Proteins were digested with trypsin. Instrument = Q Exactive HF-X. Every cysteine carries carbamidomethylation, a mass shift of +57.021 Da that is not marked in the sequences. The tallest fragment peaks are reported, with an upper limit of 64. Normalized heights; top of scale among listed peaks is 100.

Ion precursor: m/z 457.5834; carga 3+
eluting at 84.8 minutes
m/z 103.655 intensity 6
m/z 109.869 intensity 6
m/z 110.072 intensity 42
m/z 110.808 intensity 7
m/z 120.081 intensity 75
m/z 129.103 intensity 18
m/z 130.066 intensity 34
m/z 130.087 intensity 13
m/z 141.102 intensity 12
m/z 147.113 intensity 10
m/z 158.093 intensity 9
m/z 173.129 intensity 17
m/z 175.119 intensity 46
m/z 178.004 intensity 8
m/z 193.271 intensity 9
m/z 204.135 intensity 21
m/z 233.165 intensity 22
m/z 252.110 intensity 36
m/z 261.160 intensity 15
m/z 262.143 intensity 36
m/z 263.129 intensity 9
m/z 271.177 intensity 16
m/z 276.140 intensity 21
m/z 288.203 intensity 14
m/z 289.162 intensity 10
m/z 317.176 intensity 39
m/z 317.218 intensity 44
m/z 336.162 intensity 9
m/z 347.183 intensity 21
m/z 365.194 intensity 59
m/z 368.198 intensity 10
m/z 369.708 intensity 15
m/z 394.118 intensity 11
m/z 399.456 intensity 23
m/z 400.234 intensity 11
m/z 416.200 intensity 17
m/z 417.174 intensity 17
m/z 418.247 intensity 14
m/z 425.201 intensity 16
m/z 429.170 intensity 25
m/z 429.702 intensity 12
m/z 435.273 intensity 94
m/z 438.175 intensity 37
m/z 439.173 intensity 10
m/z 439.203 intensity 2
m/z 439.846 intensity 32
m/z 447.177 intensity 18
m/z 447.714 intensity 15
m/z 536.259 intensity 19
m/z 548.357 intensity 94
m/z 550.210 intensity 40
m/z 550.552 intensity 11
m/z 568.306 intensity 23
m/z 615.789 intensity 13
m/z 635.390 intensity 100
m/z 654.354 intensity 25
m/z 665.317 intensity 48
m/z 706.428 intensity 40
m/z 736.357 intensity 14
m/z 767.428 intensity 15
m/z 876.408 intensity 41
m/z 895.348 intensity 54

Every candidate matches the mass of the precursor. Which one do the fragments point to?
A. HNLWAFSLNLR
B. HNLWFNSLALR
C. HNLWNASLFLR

C, i.e. HNLWNASLFLR.

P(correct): 99%
Fragment ions: 175.119 y1 +R; 288.203 y2 +L; 435.273 y3 +F; 548.357 y4 +L; 635.390 y5 +S; 706.428 y6 +A; 252.110 b2 +HN; 365.194 b3 +L; 276.140 b4²⁺ +W; 665.317 b5 +N; 736.357 b6 +A; 158.093 y1-NH3; 271.177 y2-NH3; 418.247 y3-NH3; 347.183 b3-H2O; 233.165 internal-LF-CO; 261.160 internal-LF; 110.072 imm H; 120.081 imm F